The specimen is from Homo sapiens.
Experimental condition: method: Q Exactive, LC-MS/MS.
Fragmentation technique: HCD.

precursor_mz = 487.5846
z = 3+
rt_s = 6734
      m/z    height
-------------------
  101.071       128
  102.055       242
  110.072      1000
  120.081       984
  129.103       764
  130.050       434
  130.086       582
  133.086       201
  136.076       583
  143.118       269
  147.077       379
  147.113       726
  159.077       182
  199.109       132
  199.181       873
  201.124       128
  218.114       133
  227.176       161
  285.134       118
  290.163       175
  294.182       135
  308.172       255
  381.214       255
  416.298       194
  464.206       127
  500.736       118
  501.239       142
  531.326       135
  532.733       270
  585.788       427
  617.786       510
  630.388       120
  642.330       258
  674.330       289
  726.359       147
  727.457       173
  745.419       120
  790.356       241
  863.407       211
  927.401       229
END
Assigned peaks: 147.113 -> y(1) +K, 294.182 -> y(2) +F, 381.214 -> y(3) +S, 927.401 -> y(7), 464.206 -> y(7)(2+), 532.733 -> y(8)(2+) +H, 617.786 -> y(10)(2+) +GL, 674.330 -> y(11)(2+) +L, 227.176 -> b(2) +LL, 129.103 -> y(1)-H2O, 130.086 -> y(1)-NH3, 863.407 -> y(7)-CH4SO, 500.736 -> y(8)-CH4SO(2+), 585.788 -> y(10)-CH4SO(2+), 642.330 -> y(11)-CH4SO(2+), 199.181 -> a(2), 285.134 -> internal-HF, 308.172 -> internal-GLH, 110.072 -> immonium H, 120.081 -> immonium F, 501.239 -> y(8)-CH4SO(2+) isotope
Ranking:
  LLGLHHFM[Oxidation]DSFK [almost certain]
Mods: oxidation on M8
Molecular formula: C68H101N17O17S
Monoisotopic mass: 1459.7282 Da
Matched intensity: 67%
Backbone bonds with an ion: 7 of 11
Precursor neutral mass: 1459.732 Da
Order not shown by the fragments: G3-L4, H6-D9